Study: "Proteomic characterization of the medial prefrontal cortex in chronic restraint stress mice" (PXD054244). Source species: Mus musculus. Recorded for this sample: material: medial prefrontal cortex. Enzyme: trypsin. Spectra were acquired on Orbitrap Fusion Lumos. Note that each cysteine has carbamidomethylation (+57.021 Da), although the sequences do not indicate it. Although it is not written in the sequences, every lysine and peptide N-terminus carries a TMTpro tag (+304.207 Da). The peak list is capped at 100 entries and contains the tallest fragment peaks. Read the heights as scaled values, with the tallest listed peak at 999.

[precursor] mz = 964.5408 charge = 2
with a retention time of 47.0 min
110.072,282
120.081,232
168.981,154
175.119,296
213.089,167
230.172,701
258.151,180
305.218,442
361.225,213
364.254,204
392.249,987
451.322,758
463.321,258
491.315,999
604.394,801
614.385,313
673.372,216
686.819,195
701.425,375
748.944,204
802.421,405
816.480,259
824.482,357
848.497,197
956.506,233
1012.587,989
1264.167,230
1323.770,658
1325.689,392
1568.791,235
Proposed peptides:
1) SVLPDTYFSYK, 99%
Elemental formula: C79[13C]14H140N14[15N]4O25 | Calculated monoisotopic mass: 1927.0588 Da | Precursor mass error: +4.3 ppm | Bonds covered: 8 of 10 | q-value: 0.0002 | Source protein: 480-kDa ankyrinG (Ank3, W6PPR4) | Position in protein: 3486-3496 | Organism: Mus musculus | Precursor neutral mass: 1927.067 Da | Order taken from the database: P4-D5, T6-Y7
Peak labels:
immonium F: 120.081
internal PD: 213.089
tag ion: 305.218
a1: 364.254
b1: 392.249
y1: 451.322
a2: 463.321
b2: 491.315
b3: 604.394
y2: 614.385
y3: 701.425
b5: 816.480
y4: 848.497